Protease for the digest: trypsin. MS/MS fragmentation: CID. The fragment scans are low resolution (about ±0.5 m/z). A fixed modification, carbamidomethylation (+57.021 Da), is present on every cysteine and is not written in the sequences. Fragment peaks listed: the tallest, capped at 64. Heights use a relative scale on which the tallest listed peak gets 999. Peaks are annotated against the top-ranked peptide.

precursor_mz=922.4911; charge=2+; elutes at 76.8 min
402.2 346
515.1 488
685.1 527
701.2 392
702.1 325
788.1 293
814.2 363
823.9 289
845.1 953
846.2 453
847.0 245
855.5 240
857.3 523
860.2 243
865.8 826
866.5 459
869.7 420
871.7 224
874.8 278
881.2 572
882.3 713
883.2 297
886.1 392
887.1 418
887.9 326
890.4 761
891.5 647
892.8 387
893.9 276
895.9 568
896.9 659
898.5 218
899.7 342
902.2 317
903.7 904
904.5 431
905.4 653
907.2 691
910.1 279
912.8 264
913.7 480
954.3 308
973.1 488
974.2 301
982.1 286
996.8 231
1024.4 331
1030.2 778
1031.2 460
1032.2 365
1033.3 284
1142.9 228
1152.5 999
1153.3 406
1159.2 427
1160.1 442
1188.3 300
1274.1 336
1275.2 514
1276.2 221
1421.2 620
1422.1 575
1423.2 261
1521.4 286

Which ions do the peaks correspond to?
mz,ion
402.2,y3
515.1,y4
701.2,y5
788.1,y6
845.1,y7
973.1,y8
1030.2,y9
1159.2,y10
865.8,y15 2+
685.1,b6
814.2,b7
982.1,b9-NH3
846.2,y7 isotope
974.2,y8 isotope
1031.2,y9 isotope

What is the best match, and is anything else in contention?
IPLVFDEGQGSWILNR, probability 0.99

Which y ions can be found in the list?
y3, y4, y5, y6, y7, y8, y9, y10 and y15.

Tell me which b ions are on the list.
b6 and b7.